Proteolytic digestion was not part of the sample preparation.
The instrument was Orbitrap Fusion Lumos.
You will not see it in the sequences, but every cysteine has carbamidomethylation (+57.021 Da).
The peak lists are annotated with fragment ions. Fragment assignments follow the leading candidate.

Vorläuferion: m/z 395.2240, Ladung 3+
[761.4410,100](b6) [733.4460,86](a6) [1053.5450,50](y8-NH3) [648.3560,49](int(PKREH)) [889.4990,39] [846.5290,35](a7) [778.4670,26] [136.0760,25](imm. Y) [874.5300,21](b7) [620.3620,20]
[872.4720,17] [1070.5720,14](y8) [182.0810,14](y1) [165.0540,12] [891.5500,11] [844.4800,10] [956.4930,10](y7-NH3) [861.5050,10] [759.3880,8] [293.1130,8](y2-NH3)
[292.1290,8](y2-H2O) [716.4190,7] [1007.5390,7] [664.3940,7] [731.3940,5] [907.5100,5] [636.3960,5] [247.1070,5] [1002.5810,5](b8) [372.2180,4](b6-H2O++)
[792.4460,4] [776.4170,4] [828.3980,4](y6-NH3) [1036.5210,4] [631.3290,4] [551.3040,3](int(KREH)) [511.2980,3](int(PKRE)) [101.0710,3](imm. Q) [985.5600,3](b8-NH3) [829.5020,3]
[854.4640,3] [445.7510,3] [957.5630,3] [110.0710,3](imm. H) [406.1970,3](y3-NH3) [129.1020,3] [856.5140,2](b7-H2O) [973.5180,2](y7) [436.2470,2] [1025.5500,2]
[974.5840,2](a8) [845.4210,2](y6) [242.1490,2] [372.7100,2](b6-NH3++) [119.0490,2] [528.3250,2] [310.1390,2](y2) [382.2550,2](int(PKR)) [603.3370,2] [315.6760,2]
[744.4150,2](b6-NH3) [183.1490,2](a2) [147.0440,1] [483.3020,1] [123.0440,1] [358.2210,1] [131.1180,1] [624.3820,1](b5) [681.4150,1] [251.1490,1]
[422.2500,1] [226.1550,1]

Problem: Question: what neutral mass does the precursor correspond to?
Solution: That works out to 1182.650 Da: (m/z − 1.00728) × 3.

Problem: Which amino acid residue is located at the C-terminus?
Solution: Tyrosine (Y)

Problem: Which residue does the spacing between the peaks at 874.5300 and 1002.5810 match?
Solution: The step is 128.0510; glutamine (Q) has residue mass 128.0586 and matches it.

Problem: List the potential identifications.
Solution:
  LPKREHLQY (0.99)

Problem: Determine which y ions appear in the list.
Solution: y1, y2, y6, y7 and y8.